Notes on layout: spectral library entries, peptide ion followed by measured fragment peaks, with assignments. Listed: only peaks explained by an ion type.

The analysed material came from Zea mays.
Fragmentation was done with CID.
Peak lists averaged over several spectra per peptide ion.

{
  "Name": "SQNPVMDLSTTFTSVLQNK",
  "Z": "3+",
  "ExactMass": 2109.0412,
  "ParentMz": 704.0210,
  "peaks": [[1037.544, 18.5, "y9+"], [936.504, 35.6, "y8+"], [891.432, 29.9, "y16++ isotope"], [890.945, 46.6, "y16++"], [885.401, 19.8, "b8+"], [789.435, 100.0, "y7+"], [772.317, 32.9, "b7+"], [688.392, 78.1, "y6+"], [657.295, 34.4, "b6+"], [643.296, 15.9, "int. PVMDLS"], [601.356, 21.1, "y5+"], [526.257, 23.0, "b5+"], [502.292, 32.2, "y4+"], [443.186, 10.4, "int. PVMD"]]
}
P(correct): 99%